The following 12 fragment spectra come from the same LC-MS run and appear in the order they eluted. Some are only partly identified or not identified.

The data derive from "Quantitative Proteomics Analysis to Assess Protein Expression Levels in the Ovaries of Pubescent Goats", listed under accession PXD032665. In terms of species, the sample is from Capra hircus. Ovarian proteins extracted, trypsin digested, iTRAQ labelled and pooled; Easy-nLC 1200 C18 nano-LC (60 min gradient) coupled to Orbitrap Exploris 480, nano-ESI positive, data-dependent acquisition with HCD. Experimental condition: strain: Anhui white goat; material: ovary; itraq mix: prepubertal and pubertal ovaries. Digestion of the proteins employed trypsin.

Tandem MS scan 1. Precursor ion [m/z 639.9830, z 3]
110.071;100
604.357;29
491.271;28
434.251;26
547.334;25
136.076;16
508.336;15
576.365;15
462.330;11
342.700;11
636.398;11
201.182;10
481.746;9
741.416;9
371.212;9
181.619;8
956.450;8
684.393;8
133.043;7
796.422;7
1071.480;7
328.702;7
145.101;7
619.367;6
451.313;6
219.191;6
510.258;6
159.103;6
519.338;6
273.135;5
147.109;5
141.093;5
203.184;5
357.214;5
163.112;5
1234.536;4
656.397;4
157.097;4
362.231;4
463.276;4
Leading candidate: no reliable match
Neutral mass: 1916.927 Da

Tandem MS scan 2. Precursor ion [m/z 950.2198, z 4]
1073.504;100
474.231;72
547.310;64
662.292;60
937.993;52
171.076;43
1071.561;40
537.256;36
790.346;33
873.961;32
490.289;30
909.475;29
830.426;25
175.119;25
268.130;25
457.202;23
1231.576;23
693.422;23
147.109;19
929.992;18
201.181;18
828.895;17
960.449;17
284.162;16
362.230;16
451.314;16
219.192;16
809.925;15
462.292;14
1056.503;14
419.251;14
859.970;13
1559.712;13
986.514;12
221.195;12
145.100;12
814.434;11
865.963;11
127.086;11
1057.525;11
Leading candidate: (+304.21)-GGAGP(+15.99)P(+15.99)GP(+15.99)EGGK(+304.21)GAAGPP(+15.99)GPP(+15.99)GSAGTP(+15.99)GLQGMP(+15.99)GER [0.30]
Neutral mass: 3796.850 Da
Labelled peaks:
- 1073.504: y10+
- 474.231: y4+
- 547.310: b4+
- 662.292: y6+
- 937.993: b16++
- 171.076: internal GP(+15.99)
- 1071.561: b19++
- 537.256: y10++
- 790.346: y7+
- 873.961: b14++
- 490.289: b3+
- 909.475: b15++
- 830.426: b7+
- 175.119: y1+
- 268.130: internal GPP(+15.99)
- 457.202: y4-NH3+
- 1231.576: y12+
- 828.895: y17++
- 960.449: y9+
- 284.162: internal P(+15.99)GL
- 362.230: b1+
- 809.925: b12++
- 462.292: a3+
- 419.251: b2+
- 1559.712: y16+
- 986.514: b17++

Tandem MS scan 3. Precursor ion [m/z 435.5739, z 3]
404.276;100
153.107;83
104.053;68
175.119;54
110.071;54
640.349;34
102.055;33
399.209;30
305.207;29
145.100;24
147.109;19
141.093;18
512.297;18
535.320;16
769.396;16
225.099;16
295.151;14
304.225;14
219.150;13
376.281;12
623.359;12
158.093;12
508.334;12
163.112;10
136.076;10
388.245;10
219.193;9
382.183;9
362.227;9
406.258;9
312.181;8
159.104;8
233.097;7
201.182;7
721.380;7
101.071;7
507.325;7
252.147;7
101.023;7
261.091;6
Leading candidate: (+304.21)-VMEGALSHR as its M+1 isotope [0.99]
Molecular formula: C48[13C]7H94N17[15N]O16S
Neutral mass: 1303.700 Da (M+1 peak)
Labelled peaks:
- 404.276: b1+
- 104.053: Imm-M
- 175.119: y1+
- 110.071: Imm-H
- 640.349: y6+
- 102.055: Imm-E
- 399.209: y3+
- 512.297: y4+
- 535.320: b2+
- 769.396: y7+
- 225.099: internal SH
- 295.151: y2-NH3+
- 376.281: a1+
- 158.093: y1-NH3+
- 382.183: y3-NH3+
- 312.181: y2+
- 233.097: internal ME-CO
- 721.380: b4+
- 507.325: a2+
- 261.091: internal ME

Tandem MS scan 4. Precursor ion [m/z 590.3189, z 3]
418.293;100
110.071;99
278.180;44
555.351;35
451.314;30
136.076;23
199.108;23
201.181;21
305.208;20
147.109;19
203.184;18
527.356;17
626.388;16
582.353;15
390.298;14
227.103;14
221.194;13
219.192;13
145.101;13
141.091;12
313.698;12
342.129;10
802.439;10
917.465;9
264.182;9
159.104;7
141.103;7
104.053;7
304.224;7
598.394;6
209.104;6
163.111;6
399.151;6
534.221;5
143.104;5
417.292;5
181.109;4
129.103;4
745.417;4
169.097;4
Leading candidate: (+304.21)-LHAPEN(+0.98)GYMK(+304.21) [0.99]
Molecular formula: C65[13C]14H125N19[15N]2O22S
Protein match: Sushi repeat containing protein X-linked (SRPX, A0A452FBD6)
Neutral mass: 1767.935 Da
Labelled peaks:
- 418.293: b1+
- 110.071: Imm-H
- 278.180: b2++
- 555.351: b2+
- 451.314: y1+
- 136.076: Imm-Y
- 199.108: internal PE-CO
- 305.208: intact tag
- 527.356: a2+
- 626.388: b3+
- 582.353: y2+
- 390.298: a1+
- 227.103: internal PE
- 313.698: b3++
- 342.129: internal PEN(+0.98)
- 802.439: y4+
- 917.465: y5+
- 104.053: Imm-M
- 598.394: a3+
- 399.151: internal PEN(+0.98)G
- 745.417: y3+
- 169.097: internal AP

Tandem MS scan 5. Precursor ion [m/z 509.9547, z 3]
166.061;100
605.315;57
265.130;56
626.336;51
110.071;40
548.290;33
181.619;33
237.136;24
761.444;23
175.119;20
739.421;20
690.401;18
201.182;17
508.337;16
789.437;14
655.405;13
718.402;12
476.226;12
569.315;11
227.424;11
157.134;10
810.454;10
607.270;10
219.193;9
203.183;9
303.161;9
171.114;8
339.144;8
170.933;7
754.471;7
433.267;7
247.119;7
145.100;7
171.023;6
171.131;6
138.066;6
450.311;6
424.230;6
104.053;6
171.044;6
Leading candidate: (+304.21)-AD(+57.02)GLALGGSHLR [0.60]
Neutral mass: 1526.842 Da
Labelled peaks:
- 605.315: b3+
- 626.336: y6+
- 110.071: Imm-H
- 548.290: b2+
- 761.444: a5+
- 175.119: y1+
- 739.421: y7+
- 789.437: b5+
- 718.402: b4+
- 569.315: y5+
- 810.454: y8+

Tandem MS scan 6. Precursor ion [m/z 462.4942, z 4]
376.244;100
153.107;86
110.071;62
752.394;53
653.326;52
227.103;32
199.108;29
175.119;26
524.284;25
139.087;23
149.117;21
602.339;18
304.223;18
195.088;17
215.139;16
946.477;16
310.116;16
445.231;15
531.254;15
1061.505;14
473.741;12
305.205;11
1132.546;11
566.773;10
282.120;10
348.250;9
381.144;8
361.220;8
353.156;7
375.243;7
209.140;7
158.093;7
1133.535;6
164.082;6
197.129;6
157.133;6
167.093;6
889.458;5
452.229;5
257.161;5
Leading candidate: (+304.21)-APEIAN(+0.98)GHVEYSVR [0.90]
Molecular formula: C74[13C]7H127N22[15N]O26
Neutral mass: 1845.948 Da
Labelled peaks:
- 110.071: Imm-H
- 752.394: y6+
- 653.326: y5+
- 227.103: internal PE
- 199.108: internal PE-CO
- 175.119: y1+
- 524.284: y4+
- 195.088: internal GH
- 946.477: y8+
- 310.116: internal N(+0.98)GH
- 445.231: y7++
- 531.254: y9++
- 1061.505: y9+
- 473.741: y8++
- 1132.546: y10+
- 566.773: y10++
- 361.220: y3+
- 158.093: y1-NH3+
- 167.093: internal GH-CO
- 889.458: y7+
- 257.161: y2-NH3+

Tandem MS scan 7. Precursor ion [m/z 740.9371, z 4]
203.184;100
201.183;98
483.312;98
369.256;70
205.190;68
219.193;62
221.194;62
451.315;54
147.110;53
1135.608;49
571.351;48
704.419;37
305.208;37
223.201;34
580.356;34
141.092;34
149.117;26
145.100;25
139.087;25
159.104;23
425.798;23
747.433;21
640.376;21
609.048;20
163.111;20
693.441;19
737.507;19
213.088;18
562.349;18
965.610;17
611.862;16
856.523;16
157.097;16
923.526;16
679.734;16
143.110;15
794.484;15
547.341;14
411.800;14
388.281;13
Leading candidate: (+304.21)-K(+304.21)IDQEGK(+304.21)IPDETLEK(+304.21) as its M+1 isotope [0.99]
Molecular formula: C103[13C]28H223N31[15N]4O40
Neutral mass: 2959.719 Da (M+1 peak)
Labelled peaks:
- 483.312: b3++
- 369.256: b1++
- 451.315: y1+
- 1135.608: y7+
- 571.351: b7+++
- 305.208: intact tag
- 580.356: y2+
- 425.798: b2++
- 640.376: b6++
- 609.048: b8+++
- 693.441: y3+
- 737.507: b1+
- 562.349: y2-H2O+
- 965.610: b3+
- 611.862: b5++
- 856.523: b7++
- 923.526: y5+
- 679.734: b10+++
- 794.484: y4+
- 547.341: b4++

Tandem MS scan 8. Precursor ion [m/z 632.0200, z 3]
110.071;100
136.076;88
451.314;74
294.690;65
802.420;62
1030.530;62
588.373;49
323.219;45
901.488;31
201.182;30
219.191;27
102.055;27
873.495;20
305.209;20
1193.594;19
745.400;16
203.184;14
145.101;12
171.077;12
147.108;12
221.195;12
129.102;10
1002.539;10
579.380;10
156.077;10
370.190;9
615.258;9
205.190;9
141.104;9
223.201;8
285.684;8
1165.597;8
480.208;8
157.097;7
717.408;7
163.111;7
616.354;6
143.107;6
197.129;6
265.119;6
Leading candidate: (+304.21)-Q(-17.03)ISEGVEYIHK(+304.21) [0.70]
Neutral mass: 1893.038 Da
Labelled peaks:
- 110.071: Imm-H
- 136.076: Imm-Y
- 451.314: y1+
- 294.690: y2++
- 802.420: b5+
- 1030.530: b7+
- 588.373: y2+
- 901.488: b6+
- 102.055: Imm-E
- 873.495: a6+
- 305.209: intact tag
- 1193.594: b8+
- 745.400: b4+
- 129.102: internal GV-CO
- 1002.539: a7+
- 1165.597: a8+
- 157.097: internal GV
- 717.408: a4+
- 616.354: b3+

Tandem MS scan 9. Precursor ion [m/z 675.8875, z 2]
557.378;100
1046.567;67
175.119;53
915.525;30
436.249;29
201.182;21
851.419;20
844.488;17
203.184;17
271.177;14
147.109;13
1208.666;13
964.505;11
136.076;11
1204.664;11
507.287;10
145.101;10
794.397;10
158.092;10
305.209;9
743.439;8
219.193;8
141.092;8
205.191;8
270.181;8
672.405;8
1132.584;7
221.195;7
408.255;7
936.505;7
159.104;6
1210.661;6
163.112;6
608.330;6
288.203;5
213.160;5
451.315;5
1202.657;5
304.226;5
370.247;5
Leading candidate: (+304.21)-MATADGLVLR [0.99]
Molecular formula: C51[13C]7H103N16[15N]O17S
Neutral mass: 1349.760 Da
Labelled peaks:
- 557.378: y5+
- 175.119: y1+
- 915.525: y9+
- 436.249: b1+
- 851.419: b6+
- 844.488: y8+
- 271.177: y2-NH3+
- 964.505: b7+
- 507.287: b2+
- 794.397: b5+
- 158.092: y1-NH3+
- 743.439: y7+
- 270.181: internal GLV
- 672.405: y6+
- 408.255: a1+
- 936.505: a7+
- 608.330: b3+
- 288.203: y2+
- 213.160: internal LV
- 370.247: y3-NH3+

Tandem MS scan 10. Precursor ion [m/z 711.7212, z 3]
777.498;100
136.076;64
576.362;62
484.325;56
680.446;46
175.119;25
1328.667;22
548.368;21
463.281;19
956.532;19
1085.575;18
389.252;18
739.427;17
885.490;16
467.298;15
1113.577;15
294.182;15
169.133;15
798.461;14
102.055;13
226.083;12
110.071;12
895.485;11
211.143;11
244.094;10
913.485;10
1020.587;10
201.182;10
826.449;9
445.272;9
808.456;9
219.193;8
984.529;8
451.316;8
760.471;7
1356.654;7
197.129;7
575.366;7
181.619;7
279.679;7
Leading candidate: not identified
Neutral mass: 2132.142 Da

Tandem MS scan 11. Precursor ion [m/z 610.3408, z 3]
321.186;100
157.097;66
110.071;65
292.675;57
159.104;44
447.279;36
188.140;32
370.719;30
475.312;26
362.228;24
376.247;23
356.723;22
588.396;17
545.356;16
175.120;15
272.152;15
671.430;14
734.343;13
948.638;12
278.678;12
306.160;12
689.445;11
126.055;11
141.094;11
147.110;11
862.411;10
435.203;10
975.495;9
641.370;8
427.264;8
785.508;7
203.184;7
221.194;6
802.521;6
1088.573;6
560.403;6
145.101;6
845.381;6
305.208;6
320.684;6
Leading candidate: (+304.21)-AAHGVLLQALDEMR as its M+1 isotope [0.99]
Molecular formula: C72[13C]7H134N23[15N]O23S
Neutral mass: 1828.001 Da (M+1 peak)
Labelled peaks:
- 321.186: b4++
- 157.097: internal GV
- 110.071: Imm-H
- 292.675: b3++
- 447.279: b2+
- 370.719: b5++
- 376.247: b1+
- 175.120: y1+
- 734.343: y6+
- 306.160: y2+
- 862.411: y7+
- 435.203: y3+
- 975.495: y8+
- 641.370: b4+
- 427.264: b6++
- 1088.573: y9+
- 845.381: y7-NH3+

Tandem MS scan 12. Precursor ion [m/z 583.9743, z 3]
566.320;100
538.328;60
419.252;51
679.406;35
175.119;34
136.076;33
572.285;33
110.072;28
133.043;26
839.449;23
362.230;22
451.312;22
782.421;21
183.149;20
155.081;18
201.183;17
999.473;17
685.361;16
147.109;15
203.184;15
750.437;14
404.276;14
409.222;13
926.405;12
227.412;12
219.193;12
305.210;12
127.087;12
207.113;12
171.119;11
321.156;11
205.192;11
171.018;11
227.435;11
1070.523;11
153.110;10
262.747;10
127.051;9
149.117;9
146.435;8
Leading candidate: (+304.21)-GGFLAC(+57.02)GPLYAYR as its M+1 isotope [0.99]
Molecular formula: C74[13C]7H121N20[15N]O20S
Neutral mass: 1748.901 Da (M+1 peak)
Labelled peaks:
- 566.320: b3+
- 538.328: a3+
- 419.252: b2+
- 679.406: b4+
- 175.119: y1+
- 136.076: Imm-Y
- 572.285: y4+
- 133.043: Imm-C(cam)
- 839.449: y7+
- 362.230: b1+
- 782.421: y6+
- 155.081: internal GP
- 999.473: y8+
- 685.361: y5+
- 750.437: b5+
- 409.222: y3+
- 305.210: intact tag
- 127.087: internal GP-CO
- 321.156: y2-NH3+
- 1070.523: y9+